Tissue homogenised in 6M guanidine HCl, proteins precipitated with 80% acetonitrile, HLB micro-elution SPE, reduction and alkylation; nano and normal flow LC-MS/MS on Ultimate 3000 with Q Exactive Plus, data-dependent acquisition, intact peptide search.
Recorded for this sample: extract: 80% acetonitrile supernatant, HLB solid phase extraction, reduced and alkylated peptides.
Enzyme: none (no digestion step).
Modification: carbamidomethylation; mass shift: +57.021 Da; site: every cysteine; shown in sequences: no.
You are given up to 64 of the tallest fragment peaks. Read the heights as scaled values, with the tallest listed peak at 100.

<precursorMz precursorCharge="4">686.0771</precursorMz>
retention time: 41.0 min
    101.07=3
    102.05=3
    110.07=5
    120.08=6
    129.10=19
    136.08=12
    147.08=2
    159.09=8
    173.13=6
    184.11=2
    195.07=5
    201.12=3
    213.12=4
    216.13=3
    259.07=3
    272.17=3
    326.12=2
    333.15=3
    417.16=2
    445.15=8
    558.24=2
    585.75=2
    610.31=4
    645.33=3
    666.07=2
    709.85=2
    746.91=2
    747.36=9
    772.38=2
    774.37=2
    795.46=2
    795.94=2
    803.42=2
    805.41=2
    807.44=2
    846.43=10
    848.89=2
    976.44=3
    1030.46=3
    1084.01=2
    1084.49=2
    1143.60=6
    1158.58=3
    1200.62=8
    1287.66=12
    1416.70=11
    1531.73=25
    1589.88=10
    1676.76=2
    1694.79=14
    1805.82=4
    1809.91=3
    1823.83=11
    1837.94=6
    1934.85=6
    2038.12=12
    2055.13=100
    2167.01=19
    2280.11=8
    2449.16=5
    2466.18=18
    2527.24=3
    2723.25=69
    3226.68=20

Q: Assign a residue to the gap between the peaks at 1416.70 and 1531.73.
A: The gap is 115.03, which matches aspartate (D), residue mass 115.03.

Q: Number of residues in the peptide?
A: 22 residues in total.

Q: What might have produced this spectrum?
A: QM[Oxidation]WISKQEYDESGPSIVHRKCF
Confidence: 99%

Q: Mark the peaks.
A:
| m/z | ion |
|---|---|
| 1531.73 | y13 |
| 2167.01 | y18 |
| 2466.18 | y20 |
| 1694.79 | y14 |
| 136.08 | imm(Y) |
| 1287.66 | y11 |
| 1823.83 | y15 |
| 1416.70 | y12 |
| 846.43 | y6 |
| 747.36 | y5 |
| 159.09 | imm(W) |
| 2280.11 | y19 |
| 445.15 | b3-NH3 |
| 1200.62 | y10 |
| 1143.60 | y9 |
| 120.08 | imm(F) |
| 173.13 | internal-IS-CO |
| 1934.85 | y16-NH3 |
| 110.07 | imm(H) |
| 2449.16 | y20-NH3 |
| 1805.82 | y15-H2O |
| 610.31 | y4 |
| 216.13 | internal-SK |
| 101.07 | a1 |
| 259.07 | b2-NH3 |
| 102.05 | imm(E) |
| 976.44 | y16++ |
| 1030.46 | b8-NH3 |
| 201.12 | internal-IS |
| 1676.76 | y14-H2O |
| 772.38 | b6-H2O |
| 558.24 | b4-NH3 |
| 1084.01 | y18++ |
| 326.12 | y2 |

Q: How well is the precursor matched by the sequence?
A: By calculation the m/z is 686.0757, which means an error of +2.0 ppm.

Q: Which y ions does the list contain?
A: y2, y4, y5, y6, y9, y10, y11, y12, y13, y14, y15, y16, y18, y19 and y20.